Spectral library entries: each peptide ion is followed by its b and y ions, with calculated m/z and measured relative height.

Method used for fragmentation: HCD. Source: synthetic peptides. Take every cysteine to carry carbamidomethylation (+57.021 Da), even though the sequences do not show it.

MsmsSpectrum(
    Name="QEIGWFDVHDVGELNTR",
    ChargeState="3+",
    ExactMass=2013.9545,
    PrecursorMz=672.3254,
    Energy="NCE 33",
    data={
    903.45: (999, "y_8"),
    689.36: (685, "y_6"),
    520.76: (665, "y_9++"),
    788.43: (646, "y_7"),
    701.34: (599, "y_12++"),
    1040.51: (566, "y_9"),
    822.89: (500, "y_14++"),
    570.29: (387, "y_10++"),
    258.11: (272, "b_2"),
    879.43: (233, "y_15++"),
    175.12: (209, "y_1"),
    503.29: (184, "y_4"),
    627.81: (148, "y_11++"),
    794.38: (142, "y_13++"),
    1254.61: (117, "y_11"),
    1139.58: (102, "y_10"),
    390.21: (81, "y_3"),
    371.19: (80, "b_3"),
    632.34: (45, "y_5")
}
)

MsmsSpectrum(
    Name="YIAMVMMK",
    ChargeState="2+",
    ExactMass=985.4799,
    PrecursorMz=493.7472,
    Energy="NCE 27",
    data={
    710.34: (999, "y_6"),
    277.15: (151, "b_2"),
    823.42: (106, "y_7"),
    639.30: (85, "y_5"),
    409.19: (70, "y_3"),
    278.15: (64, "y_2"),
    508.26: (52, "y_4"),
    348.19: (36, "b_3"),
    147.11: (25, "y_1"),
    412.22: (4, "y_7++")
}
)

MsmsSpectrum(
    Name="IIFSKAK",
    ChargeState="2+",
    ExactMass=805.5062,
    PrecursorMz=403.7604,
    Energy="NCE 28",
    data={
    580.35: (999, "y_5"),
    693.43: (216, "y_6"),
    227.18: (188, "b_2"),
    433.28: (97, "y_4"),
    347.22: (67, "y_6++"),
    147.11: (50, "y_1"),
    346.24: (35, "y_3"),
    218.15: (30, "y_2")
}
)

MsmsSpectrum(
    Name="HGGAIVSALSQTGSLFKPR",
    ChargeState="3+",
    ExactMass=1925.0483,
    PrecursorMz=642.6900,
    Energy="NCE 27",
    data={
    693.37: (999, "b_8"),
    804.47: (989, "y_7"),
    272.17: (788, "y_2"),
    905.52: (727, "y_8"),
    560.81: (619, "y_10++"),
    403.73: (610, "b_9++"),
    806.45: (585, "b_9"),
    895.00: (559, "y_18++"),
    447.25: (516, "b_10++"),
    1120.61: (501, "y_10"),
    866.49: (434, "y_17++"),
    633.83: (388, "b_14++"),
    547.34: (371, "y_4"),
    561.80: (365, "b_12++"),
    1033.58: (350, "y_9"),
    195.09: (345, "b_2"),
    436.23: (334, "b_5"),
    347.19: (330, "b_8++"),
    622.33: (322, "b_7"),
    535.30: (314, "b_6"),
    453.26: (294, "y_8++"),
    517.29: (292, "y_9++"),
    893.48: (220, "b_10"),
    617.35: (200, "y_11++"),
    175.12: (185, "y_1"),
    400.27: (172, "y_3"),
    402.74: (165, "y_7++"),
    802.46: (159, "y_15++"),
    696.39: (153, "y_13++"),
    323.15: (132, "b_4"),
    311.67: (112, "b_7++")
}
)

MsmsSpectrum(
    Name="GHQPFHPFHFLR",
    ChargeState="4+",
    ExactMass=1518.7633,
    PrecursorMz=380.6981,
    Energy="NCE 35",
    data={
    195.09: (999, "b_2"),
    435.27: (971, "y_3"),
    175.12: (950, "y_1"),
    572.33: (677, "y_4"),
    323.15: (656, "b_3"),
    288.20: (645, "y_2"),
    286.67: (534, "y_4++"),
    719.40: (439, "y_5"),
    816.45: (327, "y_6"),
    408.73: (209, "y_6++"),
    420.20: (114, "b_4"),
    704.33: (105, "b_6"),
    360.20: (95, "y_5++"),
    567.27: (87, "b_5"),
    352.67: (78, "b_6++"),
    449.22: (68, "b_11+++"),
    218.14: (62, "y_3++")
}
)

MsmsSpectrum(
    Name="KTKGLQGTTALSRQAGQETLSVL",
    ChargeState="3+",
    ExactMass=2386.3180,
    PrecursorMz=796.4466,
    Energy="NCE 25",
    data={
    1079.59: (999, "y_21++"),
    928.50: (947, "b_18++"),
    1079.08: (853, "b_21++"),
    1035.57: (595, "b_20++"),
    979.03: (586, "b_19++"),
    771.44: (466, "b_15++"),
    231.17: (437, "y_2"),
    863.98: (436, "b_17++"),
    1128.62: (147, "b_22++"),
    799.95: (141, "b_16++"),
    550.33: (137, "b_11++"),
    735.92: (118, "b_14++"),
    671.89: (114, "b_13++"),
    132.10: (109, "y_1"),
    318.20: (96, "y_3"),
    736.91: (82, "y_14++")
}
)

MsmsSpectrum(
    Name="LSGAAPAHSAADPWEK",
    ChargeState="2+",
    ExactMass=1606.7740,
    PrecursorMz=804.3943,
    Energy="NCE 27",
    data={
    559.29: (999, "y_4"),
    1049.50: (754, "b_12"),
    1208.57: (436, "y_11"),
    604.79: (358, "y_11++"),
    147.11: (163, "y_1"),
    903.42: (153, "y_8"),
    640.31: (136, "y_12++"),
    747.85: (123, "y_15++"),
    400.22: (105, "b_5"),
    1040.48: (103, "y_9"),
    705.37: (82, "b_8"),
    704.34: (82, "y_14++"),
    1279.61: (76, "y_12"),
    276.16: (69, "y_2"),
    731.34: (68, "b_15++"),
    816.39: (67, "y_7"),
    520.74: (64, "y_9++"),
    329.18: (63, "b_4"),
    258.14: (58, "b_3"),
    1494.70: (56, "y_15"),
    1350.64: (53, "y_13")
}
)

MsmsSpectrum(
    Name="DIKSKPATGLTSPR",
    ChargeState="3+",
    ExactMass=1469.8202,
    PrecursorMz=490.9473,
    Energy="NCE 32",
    data={
    621.86: (999, "y_12++"),
    460.25: (616, "y_4"),
    630.36: (456, "y_6"),
    557.81: (349, "y_11++"),
    899.49: (342, "y_9"),
    573.34: (329, "y_5"),
    450.25: (262, "y_9++"),
    731.40: (256, "y_7"),
    229.12: (155, "b_2"),
    359.20: (154, "y_3"),
    514.30: (130, "y_10++"),
    175.12: (110, "y_1"),
    272.17: (93, "y_2"),
    802.44: (79, "y_8"),
    572.34: (40, "b_5"),
    230.63: (24, "y_4++")
}
)

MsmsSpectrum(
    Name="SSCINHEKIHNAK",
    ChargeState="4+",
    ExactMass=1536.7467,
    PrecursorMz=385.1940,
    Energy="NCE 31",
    data={
    545.79: (999, "y_9++"),
    469.25: (897, "y_4"),
    488.77: (795, "y_8++"),
    602.33: (716, "y_10++"),
    332.19: (539, "y_3"),
    455.23: (480, "y_11+++"),
    147.11: (473, "y_1"),
    582.34: (455, "y_5"),
    175.07: (399, "b_2"),
    839.47: (345, "y_7"),
    218.15: (289, "y_2"),
    710.43: (256, "y_6"),
    682.35: (218, "y_11++"),
    364.20: (208, "y_9+++"),
    401.89: (204, "y_10+++"),
    484.25: (200, "y_12+++"),
    235.13: (197, "y_4++"),
    291.67: (127, "y_5++"),
    976.53: (89, "y_8"),
    420.24: (81, "y_7++"),
    326.18: (78, "y_8+++"),
    357.17: (70, "b_9+++"),
    355.72: (58, "y_6++"),
    335.10: (38, "b_3")
}
)

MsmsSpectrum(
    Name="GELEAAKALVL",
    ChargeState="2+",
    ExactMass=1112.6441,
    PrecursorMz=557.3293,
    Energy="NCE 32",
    data={
    883.49: (999, "b_9"),
    187.07: (958, "b_2"),
    685.46: (884, "y_7"),
    770.40: (795, "b_8"),
    132.10: (696, "y_1"),
    231.17: (618, "y_2"),
    814.50: (562, "y_8"),
    614.42: (413, "y_6"),
    300.16: (377, "b_3"),
    543.39: (282, "y_5"),
    982.56: (271, "b_10"),
    571.27: (226, "b_6"),
    927.59: (171, "y_9"),
    429.20: (142, "b_4"),
    699.37: (132, "b_7"),
    500.24: (132, "b_5"),
    464.30: (42, "y_9++"),
    385.71: (28, "b_8++"),
    415.29: (25, "y_4")
}
)

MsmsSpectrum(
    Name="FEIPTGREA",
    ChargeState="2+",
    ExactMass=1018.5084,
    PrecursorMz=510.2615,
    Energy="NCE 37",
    data={
    630.32: (999, "y_6"),
    277.12: (597, "b_2"),
    315.66: (172, "y_6++"),
    533.27: (149, "y_5"),
    743.40: (143, "y_7"),
    432.22: (55, "y_4"),
    872.45: (25, "y_8"),
    390.20: (7, "b_3"),
    375.20: (6, "y_3"),
    219.10: (5, "y_2"),
    588.30: (2, "b_5"),
    801.43: (2, "b_7"),
    267.14: (1, "y_5++")
}
)

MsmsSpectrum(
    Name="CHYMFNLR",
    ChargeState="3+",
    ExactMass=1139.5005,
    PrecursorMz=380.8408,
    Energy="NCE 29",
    data={
    461.16: (999, "b_3"),
    298.10: (573, "b_2"),
    402.25: (501, "y_3"),
    175.12: (366, "y_1"),
    549.31: (324, "y_4"),
    288.20: (299, "y_2"),
    592.20: (140, "b_4")
}
)

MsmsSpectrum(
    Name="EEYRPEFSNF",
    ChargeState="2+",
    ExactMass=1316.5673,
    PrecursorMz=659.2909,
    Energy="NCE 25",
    data={
    166.09: (999, "y_1"),
    1152.50: (713, "b_9"),
    1038.45: (615, "b_8"),
    951.42: (560, "b_7"),
    1059.49: (293, "y_8"),
    280.13: (278, "y_2"),
    804.35: (267, "b_6"),
    578.26: (231, "b_4"),
    576.75: (192, "b_9++"),
    740.33: (148, "y_6"),
    367.16: (146, "y_3"),
    259.09: (140, "b_2"),
    896.43: (83, "y_7")
}
)

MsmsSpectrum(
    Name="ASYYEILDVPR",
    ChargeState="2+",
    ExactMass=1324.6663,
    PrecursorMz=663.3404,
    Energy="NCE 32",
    data={
    841.48: (999, "y_7"),
    599.35: (888, "y_5"),
    712.44: (870, "y_6"),
    371.24: (806, "y_3"),
    1004.54: (690, "y_8"),
    486.27: (515, "y_4"),
    272.17: (506, "y_2"),
    322.14: (188, "b_3"),
    175.12: (115, "y_1"),
    1167.60: (112, "y_9"),
    614.25: (79, "b_5"),
    159.08: (78, "b_2"),
    485.20: (53, "b_4"),
    727.33: (23, "b_6"),
    1254.64: (15, "y_10"),
    502.77: (7, "y_8++"),
    300.18: (6, "y_5++"),
    356.72: (5, "y_6++"),
    840.41: (4, "b_7"),
    955.44: (3, "b_8")
}
)